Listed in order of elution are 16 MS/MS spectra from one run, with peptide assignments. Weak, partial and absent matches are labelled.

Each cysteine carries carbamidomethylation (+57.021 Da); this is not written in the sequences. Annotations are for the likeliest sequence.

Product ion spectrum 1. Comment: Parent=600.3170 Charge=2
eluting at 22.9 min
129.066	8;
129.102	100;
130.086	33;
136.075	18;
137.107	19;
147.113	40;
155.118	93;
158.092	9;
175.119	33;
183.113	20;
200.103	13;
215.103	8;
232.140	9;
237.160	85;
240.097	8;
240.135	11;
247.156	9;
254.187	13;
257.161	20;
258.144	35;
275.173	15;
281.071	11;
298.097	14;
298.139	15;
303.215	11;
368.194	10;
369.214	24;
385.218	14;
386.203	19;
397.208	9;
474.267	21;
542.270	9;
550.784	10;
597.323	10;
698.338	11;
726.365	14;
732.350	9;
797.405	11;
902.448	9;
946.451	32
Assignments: 129.102 = y(1)-H2O; 130.086 = y(1)-NH3; 147.113 = y(1); 200.103 = int AQ; 215.103 = int DV; 237.160 = b(2)-NH3; 254.187 = b(2); 257.161 = y(2)-H2O; 258.144 = y(2)-NH3; 275.173 = y(2); 369.214 = b(3); 385.218 = y(3)-H2O; 386.203 = y(3)-NH3; 474.267 = y(4); 597.323 = b(5); 726.365 = b(6); 732.350 = y(6); 797.405 = b(7); 946.451 = y(8)
Possible sequences:
#1 (+26)-VKDVEEAQQK (90%)
Species: Treponema denticola
Precursor neutral mass: 1198.619 Da

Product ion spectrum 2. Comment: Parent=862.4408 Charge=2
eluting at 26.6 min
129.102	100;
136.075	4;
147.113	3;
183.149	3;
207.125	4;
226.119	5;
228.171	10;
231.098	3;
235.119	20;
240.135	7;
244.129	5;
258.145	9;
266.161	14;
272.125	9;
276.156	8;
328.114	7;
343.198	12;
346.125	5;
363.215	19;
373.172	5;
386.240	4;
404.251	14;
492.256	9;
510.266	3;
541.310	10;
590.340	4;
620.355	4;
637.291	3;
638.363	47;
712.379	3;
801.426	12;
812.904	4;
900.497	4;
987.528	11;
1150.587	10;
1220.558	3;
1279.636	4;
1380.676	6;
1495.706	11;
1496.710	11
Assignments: 129.102 = y(1)-H2O; 136.075 = Y immonium; 147.113 = y(1); 207.125 = int PH-CO; 228.171 = b(2); 231.098 = int TE; 235.119 = int PH; 244.129 = int KD; 258.145 = y(2)-H2O; 266.161 = int HK; 276.156 = y(2); 328.114 = int DTE-H2O; 343.198 = b(3); 346.125 = int DTE; 363.215 = int PHK; 386.240 = y(3)-H2O; 404.251 = y(3); 492.256 = int PHKE; 541.310 = y(4); 620.355 = y(5)-H2O; 638.363 = y(5); 801.426 = y(6); 900.497 = y(7); 987.528 = y(8); 1150.587 = y(9); 1279.636 = y(10); 1380.676 = y(11); 1495.706 = y(12); 1496.710 = y(12) 13C
Possible sequences:
#1 VKDTEYSVYPHKEK with an M+1 precursor (99%)
Species: Treponema denticola
Precursor neutral mass: 1722.867 Da (M+1 peak)

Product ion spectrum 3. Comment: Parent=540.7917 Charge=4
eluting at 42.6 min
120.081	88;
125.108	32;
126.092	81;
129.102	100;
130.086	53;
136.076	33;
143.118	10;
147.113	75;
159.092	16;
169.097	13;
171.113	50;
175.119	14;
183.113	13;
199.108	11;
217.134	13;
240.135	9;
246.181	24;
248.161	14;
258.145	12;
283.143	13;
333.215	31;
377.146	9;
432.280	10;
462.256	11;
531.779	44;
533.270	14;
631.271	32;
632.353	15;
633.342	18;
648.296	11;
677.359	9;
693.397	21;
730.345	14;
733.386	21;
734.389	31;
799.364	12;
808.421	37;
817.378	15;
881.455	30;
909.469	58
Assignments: 120.081 = F immonium; 129.102 = y(1)-H2O; 130.086 = y(1)-NH3; 147.113 = y(1); 248.161 = y(2); 283.143 = int GQP; 632.353 = y(11)++; 693.397 = y(6)
Possible sequences:
#1 VKEEGGQPAVARPM(ox)FQGITK with an M+1 precursor (60%)
#2 another sequence or form (40%)
Precursor neutral mass: 2159.138 Da (M+1 peak)

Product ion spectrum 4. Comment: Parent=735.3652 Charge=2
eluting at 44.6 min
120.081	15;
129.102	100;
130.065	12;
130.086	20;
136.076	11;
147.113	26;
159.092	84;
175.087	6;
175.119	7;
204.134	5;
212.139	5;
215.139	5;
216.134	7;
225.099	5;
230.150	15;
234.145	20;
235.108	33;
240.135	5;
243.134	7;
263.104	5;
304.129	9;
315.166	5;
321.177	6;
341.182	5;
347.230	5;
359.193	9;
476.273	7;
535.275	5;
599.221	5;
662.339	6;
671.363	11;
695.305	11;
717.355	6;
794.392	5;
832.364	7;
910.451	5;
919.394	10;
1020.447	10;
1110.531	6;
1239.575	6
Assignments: 120.081 = F immonium; 129.102 = y(1)-H2O; 130.086 = y(1)-NH3; 147.113 = y(1); 212.139 = b(2)-H2O; 216.134 = y(2)-H2O; 230.150 = b(2); 234.145 = y(2); 341.182 = b(3)-H2O; 347.230 = y(3); 359.193 = b(3); 476.273 = y(4); 662.339 = y(6); 910.451 = y(8); 1110.531 = y(10); 1239.575 = y(11)
Possible sequences:
#1 TKEAETFADELSK with an M+1 precursor (99%)
Species: Treponema denticola
Precursor neutral mass: 1468.716 Da (M+1 peak)

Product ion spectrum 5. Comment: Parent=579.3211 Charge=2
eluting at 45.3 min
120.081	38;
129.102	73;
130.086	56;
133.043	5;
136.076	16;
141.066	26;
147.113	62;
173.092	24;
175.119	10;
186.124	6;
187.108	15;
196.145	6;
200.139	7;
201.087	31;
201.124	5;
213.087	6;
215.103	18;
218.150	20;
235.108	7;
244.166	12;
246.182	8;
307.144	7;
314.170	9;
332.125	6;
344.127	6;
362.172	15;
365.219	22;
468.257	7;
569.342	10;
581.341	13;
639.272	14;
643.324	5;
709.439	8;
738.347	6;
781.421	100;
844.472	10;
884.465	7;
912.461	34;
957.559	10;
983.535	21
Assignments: 129.102 = y(1)-H2O; 130.086 = y(1)-NH3; 147.113 = y(1); 173.092 = a(2); 201.087 = b(2); 213.087 = int PD; 246.182 = y(2); 314.170 = b(3); 344.127 = int PDM; 468.257 = int VRPD; 569.342 = b(5); 781.421 = b(7); 844.472 = y(7); 884.465 = a(8); 912.461 = b(8); 957.559 = y(8)
Possible sequences:
#1 GE(me)LVRPDMVK (90%)
Species: Treponema denticola
Precursor neutral mass: 1156.628 Da

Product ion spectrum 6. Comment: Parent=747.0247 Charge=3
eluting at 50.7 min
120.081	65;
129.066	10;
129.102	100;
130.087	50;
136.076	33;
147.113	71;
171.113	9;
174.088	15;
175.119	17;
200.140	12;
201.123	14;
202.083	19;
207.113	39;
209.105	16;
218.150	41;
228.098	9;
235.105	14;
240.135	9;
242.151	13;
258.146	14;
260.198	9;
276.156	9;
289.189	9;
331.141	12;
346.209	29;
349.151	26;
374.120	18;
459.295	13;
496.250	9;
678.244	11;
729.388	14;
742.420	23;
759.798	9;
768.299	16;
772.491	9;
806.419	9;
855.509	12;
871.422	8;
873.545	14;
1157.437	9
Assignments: 120.081 = F immonium; 129.066 = int GA; 129.102 = y(1)-H2O; 130.087 = y(1)-NH3; 147.113 = y(1); 171.113 = int LG; 174.088 = a(2); 200.140 = y(2)-H2O; 201.123 = y(2)-NH3; 202.083 = b(2); 209.105 = int HA; 218.150 = y(2); 242.151 = int LGA; 289.189 = y(3); 331.141 = b(3)-H2O; 346.209 = y(4); 349.151 = b(3); 459.295 = y(5); 768.299 = b(14)-H2O++; 772.491 = y(8); 871.422 = y(17)-NH3++; 873.545 = y(9); 1157.437 = b(10)
Possible sequences:
#1 NSFMHACGHDAHTSILLGAAK with an M+1 precursor (99%)
Species: Treponema denticola
Precursor neutral mass: 2238.052 Da (M+1 peak)

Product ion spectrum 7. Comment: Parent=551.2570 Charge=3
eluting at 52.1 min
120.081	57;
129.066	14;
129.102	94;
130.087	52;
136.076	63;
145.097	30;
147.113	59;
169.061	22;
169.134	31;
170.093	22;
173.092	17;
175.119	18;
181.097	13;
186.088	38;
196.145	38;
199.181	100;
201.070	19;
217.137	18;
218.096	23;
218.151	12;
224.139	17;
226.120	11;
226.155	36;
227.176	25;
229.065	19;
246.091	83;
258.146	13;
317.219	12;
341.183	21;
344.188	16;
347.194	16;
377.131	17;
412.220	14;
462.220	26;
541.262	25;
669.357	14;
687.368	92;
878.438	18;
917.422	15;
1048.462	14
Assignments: 129.102 = y(1)-H2O; 130.087 = y(1)-NH3; 147.113 = y(1); 199.181 = a(2); 227.176 = b(2); 258.146 = y(2)-H2O; 341.183 = int DPK; 344.188 = y(6)++; 347.194 = y(3); 377.131 = int MNM; 412.220 = int PKDA; 462.220 = y(4); 541.262 = int PKDAE; 669.357 = y(6)-H2O; 687.368 = y(6); 917.422 = y(8); 1048.462 = y(9)
Possible sequences:
#1 IIMNMMDDPKDAEK with an M+1 precursor (98%)
Species: Treponema denticola
Precursor neutral mass: 1650.749 Da (M+1 peak)

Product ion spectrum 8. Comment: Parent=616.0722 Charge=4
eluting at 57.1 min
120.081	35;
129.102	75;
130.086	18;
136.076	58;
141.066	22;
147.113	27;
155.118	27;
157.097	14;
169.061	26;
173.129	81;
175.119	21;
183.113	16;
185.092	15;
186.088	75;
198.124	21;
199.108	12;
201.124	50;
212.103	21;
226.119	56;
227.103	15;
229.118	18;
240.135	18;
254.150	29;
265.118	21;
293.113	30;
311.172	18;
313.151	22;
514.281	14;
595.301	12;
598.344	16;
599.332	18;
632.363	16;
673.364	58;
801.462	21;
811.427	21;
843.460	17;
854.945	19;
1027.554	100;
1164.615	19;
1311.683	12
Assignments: 120.081 = F immonium; 169.061 = b(2)-NH3; 175.119 = y(1); 186.088 = b(2); 311.172 = int PNV; 313.151 = int PQS; 514.281 = y(10)++; 595.301 = int PNVFH; 673.364 = y(7); 801.462 = y(8); 811.427 = y(15)++; 854.945 = y(16)++; 1027.554 = y(10); 1164.615 = y(11); 1311.683 = y(12)
Possible sequences:
#1 ANLDLPQSPNVFHPEKPSAVGSR with an M+1 precursor (90%)
Species: Treponema denticola
Precursor neutral mass: 2460.260 Da (M+1 peak)

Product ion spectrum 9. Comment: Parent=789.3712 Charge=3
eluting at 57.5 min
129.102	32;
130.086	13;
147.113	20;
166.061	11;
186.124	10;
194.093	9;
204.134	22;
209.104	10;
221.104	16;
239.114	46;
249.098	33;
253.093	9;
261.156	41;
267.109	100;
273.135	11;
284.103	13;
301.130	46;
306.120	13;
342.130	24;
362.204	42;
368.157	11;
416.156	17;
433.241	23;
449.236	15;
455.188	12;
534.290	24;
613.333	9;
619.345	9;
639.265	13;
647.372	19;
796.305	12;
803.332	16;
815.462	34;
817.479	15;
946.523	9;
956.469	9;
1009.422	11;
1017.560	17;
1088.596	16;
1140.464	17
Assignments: 129.102 = y(1)-H2O; 130.086 = y(1)-NH3; 147.113 = y(1); 186.124 = y(2)-H2O; 204.134 = y(2); 209.104 = int HA; 239.114 = a(2); 249.098 = b(2)-H2O; 261.156 = y(3); 267.109 = b(2); 342.130 = int PED; 362.204 = y(4); 368.157 = b(3); 433.241 = y(5); 455.188 = b(4); 534.290 = y(6); 613.333 = y(13)++; 639.265 = b(12)++; 647.372 = y(7); 796.305 = b(7); 803.332 = b(16)++; 817.479 = y(9); 946.523 = y(10); 1009.422 = b(10); 1017.560 = y(11); 1088.596 = y(12); 1140.464 = b(11)
Possible sequences:
#1 HETSPEDVGGMHAAEGILTATGGK with an M+1 precursor (90%)
Species: Treponema denticola
Precursor neutral mass: 2365.092 Da (M+1 peak)

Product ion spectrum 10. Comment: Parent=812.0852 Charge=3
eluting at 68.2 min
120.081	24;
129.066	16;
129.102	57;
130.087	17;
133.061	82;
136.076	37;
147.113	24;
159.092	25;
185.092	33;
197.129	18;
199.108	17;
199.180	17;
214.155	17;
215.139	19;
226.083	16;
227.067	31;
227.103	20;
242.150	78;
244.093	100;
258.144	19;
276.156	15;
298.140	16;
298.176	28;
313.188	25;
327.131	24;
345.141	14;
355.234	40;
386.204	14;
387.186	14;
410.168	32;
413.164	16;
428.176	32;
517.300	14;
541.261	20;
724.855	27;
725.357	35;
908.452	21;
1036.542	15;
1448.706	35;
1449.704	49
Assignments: 129.102 = y(1)-H2O; 130.087 = y(1)-NH3; 136.076 = Y immonium; 147.113 = y(1); 197.129 = int TL-H2O; 199.108 = int PE-CO; 214.155 = int IQ-CO; 215.139 = int TL; 226.083 = b(2)-H2O; 227.067 = b(2)-NH3; 227.103 = int PE; 242.150 = int IQ; 244.093 = b(2); 258.144 = y(2)-H2O; 276.156 = y(2); 298.140 = int APE; 313.188 = int QLA; 327.131 = b(3)-H2O; 345.141 = b(3); 355.234 = int LIQ; 386.204 = y(3)-H2O; 387.186 = y(3)-NH3; 413.164 = int PEAD; 428.176 = b(4)-H2O; 517.300 = y(4); 541.261 = b(5)-H2O; 724.855 = y(13)++; 725.357 = y(13)++ 13C; 908.452 = y(8); 1036.542 = y(9); 1448.706 = y(13); 1449.704 = y(13) 13C
Possible sequences:
#1 DQTTLIQLAPEADKGNGYLQEK with an M+2 precursor (90%)
Species: Treponema denticola
Precursor neutral mass: 2433.234 Da (M+2 peak)

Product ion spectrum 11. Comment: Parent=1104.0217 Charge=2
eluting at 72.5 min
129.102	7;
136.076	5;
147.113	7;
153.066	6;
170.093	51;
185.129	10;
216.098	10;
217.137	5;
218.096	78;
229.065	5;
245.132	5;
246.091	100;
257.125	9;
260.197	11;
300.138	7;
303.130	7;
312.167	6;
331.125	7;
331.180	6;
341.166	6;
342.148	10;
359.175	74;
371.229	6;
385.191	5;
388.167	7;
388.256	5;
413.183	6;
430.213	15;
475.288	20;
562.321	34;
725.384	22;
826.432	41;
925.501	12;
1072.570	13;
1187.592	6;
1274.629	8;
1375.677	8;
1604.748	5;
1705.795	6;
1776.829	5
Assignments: 129.102 = y(1)-H2O; 136.076 = Y immonium; 147.113 = y(1); 185.129 = int IA; 216.098 = int TN; 217.137 = int MI-CO; 218.096 = a(2); 229.065 = b(2)-NH3; 245.132 = int MI; 246.091 = b(2); 260.197 = y(2); 303.130 = int SSQ; 331.125 = int TND; 331.180 = a(3); 341.166 = b(3)-H2O; 342.148 = b(3)-NH3; 359.175 = b(3); 371.229 = y(3)-NH3; 388.256 = y(3); 413.183 = b(4)-NH3; 430.213 = b(4); 475.288 = y(4); 562.321 = y(5); 725.384 = y(6); 826.432 = y(7); 925.501 = y(8); 1072.570 = y(9); 1187.592 = y(10); 1274.629 = y(11); 1375.677 = y(12); 1604.748 = y(14); 1705.795 = y(15); 1776.829 = y(16)
Possible sequences:
#1 NMIAATNDTSDFVTYSSQLK with an M+1 precursor (99%)
Species: Treponema denticola
Precursor neutral mass: 2206.029 Da (M+1 peak)

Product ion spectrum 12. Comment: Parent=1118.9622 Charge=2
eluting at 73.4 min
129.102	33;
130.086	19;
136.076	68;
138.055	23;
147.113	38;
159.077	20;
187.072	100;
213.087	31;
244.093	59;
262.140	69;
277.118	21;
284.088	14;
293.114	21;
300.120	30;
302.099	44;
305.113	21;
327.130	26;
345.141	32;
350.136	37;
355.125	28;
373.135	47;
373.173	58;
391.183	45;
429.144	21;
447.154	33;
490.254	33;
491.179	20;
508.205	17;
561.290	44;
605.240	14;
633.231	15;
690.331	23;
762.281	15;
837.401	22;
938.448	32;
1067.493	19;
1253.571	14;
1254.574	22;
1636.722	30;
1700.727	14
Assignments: 129.102 = y(1)-H2O; 130.086 = y(1)-NH3; 136.076 = Y immonium; 147.113 = y(1); 159.077 = a(2); 187.072 = b(2); 213.087 = int PD; 244.093 = b(3); 262.140 = y(2); 277.118 = int FE; 284.088 = int DGE-H2O; 293.114 = int EY; 300.120 = int PDS; 302.099 = int DGE; 345.141 = a(4); 350.136 = int GEY; 355.125 = b(4)-H2O; 373.135 = b(4); 373.173 = y(3)-H2O; 391.183 = y(3); 447.154 = int PDSM(ox); 490.254 = y(4); 561.290 = y(5); 633.231 = int PDSM(ox)W; 690.331 = y(6); 762.281 = int PDSM(ox)WE; 837.401 = y(7); 938.448 = y(8); 1067.493 = y(9); 1253.571 = y(10); 1254.574 = y(10) 13C
Possible sequences:
#1 ADGEYPDSM(ox)WETFEAVEDK with an M+2 precursor (98%)
Species: Treponema denticola
Precursor neutral mass: 2235.910 Da (M+2 peak)

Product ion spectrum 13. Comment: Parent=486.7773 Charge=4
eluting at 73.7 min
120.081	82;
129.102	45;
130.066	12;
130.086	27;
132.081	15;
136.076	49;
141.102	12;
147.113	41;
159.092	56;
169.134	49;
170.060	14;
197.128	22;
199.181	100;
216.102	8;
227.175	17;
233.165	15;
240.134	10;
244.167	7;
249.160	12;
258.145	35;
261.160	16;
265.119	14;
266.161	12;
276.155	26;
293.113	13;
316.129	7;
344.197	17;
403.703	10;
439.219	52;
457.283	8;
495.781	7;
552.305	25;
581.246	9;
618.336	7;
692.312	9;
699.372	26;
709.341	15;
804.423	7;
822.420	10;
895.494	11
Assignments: 120.081 = F immonium; 129.102 = y(1)-H2O; 130.066 = y(2)-NH3++; 130.086 = y(1)-NH3; 136.076 = Y immonium; 147.113 = y(1); 159.092 = W immonium; 169.134 = int PV-CO; 197.128 = int PV; 199.181 = a(2); 227.175 = b(2); 233.165 = int FL-CO; 258.145 = y(2)-H2O; 261.160 = int FL; 265.119 = int YE-CO; 266.161 = int HK; 276.155 = y(2); 293.113 = int YE; 316.129 = int WE; 344.197 = int PVF; 439.219 = y(3); 457.283 = int IPVF; 552.305 = y(4); 581.246 = int WEQH; 699.372 = y(5); 895.494 = y(7)
Possible sequences:
#1 LIWEQHKIPVFLYEK with an M+1 precursor (99%)
Species: Treponema denticola
Precursor neutral mass: 1943.080 Da (M+1 peak)

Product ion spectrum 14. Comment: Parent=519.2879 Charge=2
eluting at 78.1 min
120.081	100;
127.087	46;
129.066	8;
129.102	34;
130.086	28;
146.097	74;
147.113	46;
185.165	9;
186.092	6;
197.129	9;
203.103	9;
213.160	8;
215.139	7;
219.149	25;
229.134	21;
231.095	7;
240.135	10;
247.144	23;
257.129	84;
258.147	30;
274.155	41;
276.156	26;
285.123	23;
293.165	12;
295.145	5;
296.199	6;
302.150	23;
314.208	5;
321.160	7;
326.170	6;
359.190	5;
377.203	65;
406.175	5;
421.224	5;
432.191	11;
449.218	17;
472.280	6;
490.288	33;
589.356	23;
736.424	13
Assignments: 120.081 = F immonium; 127.087 = a(1); 129.102 = y(1)-H2O; 130.086 = y(1)-NH3; 147.113 = y(1); 185.165 = int VI-CO; 197.129 = int IT-H2O; 213.160 = int VI; 215.139 = int IT; 219.149 = int FV-CO; 247.144 = int FV; 258.147 = y(2)-H2O; 274.155 = a(2); 276.156 = y(2); 285.123 = b(2)-NH3; 295.145 = int FF; 296.199 = int VIT-H2O; 302.150 = b(2); 314.208 = int VIT; 359.190 = y(3)-H2O; 377.203 = y(3); 421.224 = a(3); 432.191 = b(3)-NH3; 449.218 = b(3); 472.280 = y(4)-H2O; 490.288 = y(4); 589.356 = y(5); 736.424 = y(6)
Possible sequences:
#1 (+26)-QFFVITEK (80%)
#2 another sequence or form (20%)
Precursor neutral mass: 1036.561 Da

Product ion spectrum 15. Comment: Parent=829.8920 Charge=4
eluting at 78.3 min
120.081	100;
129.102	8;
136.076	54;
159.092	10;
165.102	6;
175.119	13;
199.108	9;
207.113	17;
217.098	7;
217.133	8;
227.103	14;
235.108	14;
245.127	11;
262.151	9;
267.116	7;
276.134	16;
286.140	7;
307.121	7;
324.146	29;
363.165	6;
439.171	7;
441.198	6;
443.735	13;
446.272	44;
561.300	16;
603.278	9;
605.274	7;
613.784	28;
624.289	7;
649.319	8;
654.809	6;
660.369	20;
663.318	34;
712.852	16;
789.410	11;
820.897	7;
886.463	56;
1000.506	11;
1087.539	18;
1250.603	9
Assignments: 120.081 = F immonium; 136.076 = Y immonium; 159.092 = W immonium; 175.119 = y(1); 199.108 = int PE-CO; 207.113 = int FS-CO; 217.098 = int FS-H2O; 227.103 = int PE; 235.108 = int FS; 245.127 = y(2)-NH3; 262.151 = y(2); 286.140 = int ADV; 324.146 = b(2); 439.171 = b(3); 441.198 = int PEVD; 443.735 = y(8)++; 446.272 = y(4); 561.300 = y(5); 603.278 = int PFTAAD; 605.274 = b(11)-NH3++; 613.784 = b(11)++; 624.289 = b(5); 654.809 = b(12)-NH3++; 660.369 = y(6); 663.318 = b(12)++; 712.852 = b(13)++; 789.410 = y(7); 820.897 = b(15)-H2O++; 886.463 = y(8); 1000.506 = y(9); 1087.539 = y(10); 1250.603 = y(11)
Possible sequences:
#1 WHDGKPFTAADVVFSFQ(deam)MYSNPEVDALSR with an M+1 precursor (75%)
#2 WHDGKPFTAADVVFSFQMYSNPEVDALSR with an M+2 precursor (15%)
Species: Treponema denticola
Precursor neutral mass: 3315.539 Da (M+1 peak)

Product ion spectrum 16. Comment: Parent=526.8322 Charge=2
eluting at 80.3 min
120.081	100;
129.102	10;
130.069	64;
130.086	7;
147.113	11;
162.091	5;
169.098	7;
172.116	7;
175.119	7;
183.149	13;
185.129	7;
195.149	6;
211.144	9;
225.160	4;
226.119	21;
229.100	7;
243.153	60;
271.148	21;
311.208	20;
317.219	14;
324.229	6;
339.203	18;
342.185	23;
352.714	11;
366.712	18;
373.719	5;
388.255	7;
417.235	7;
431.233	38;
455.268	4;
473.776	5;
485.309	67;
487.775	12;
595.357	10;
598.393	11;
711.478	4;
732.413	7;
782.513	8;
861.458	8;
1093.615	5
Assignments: 129.102 = y(1)-H2O; 130.086 = y(1)-NH3; 147.113 = y(1); 226.119 = int PAG; 243.153 = a(2); 271.148 = b(2); 317.219 = y(3); 324.229 = int IIP; 339.203 = int IPAG; 342.185 = b(3); 388.255 = y(4); 455.268 = b(4); 485.309 = y(5); 598.393 = y(6); 711.478 = y(7); 782.513 = y(8)
Possible sequences:
#1 (+26)-LMAIIPAGLK (90%)
Species: Treponema denticola
Precursor neutral mass: 1051.650 Da

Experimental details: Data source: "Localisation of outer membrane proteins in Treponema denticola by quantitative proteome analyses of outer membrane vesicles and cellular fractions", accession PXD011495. Source species: Treponema denticola ATCC 35405. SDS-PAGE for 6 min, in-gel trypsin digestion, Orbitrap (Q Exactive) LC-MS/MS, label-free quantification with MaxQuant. The digesting enzyme was trypsin. Fragmentation: HCD; instrument: Q Exactive.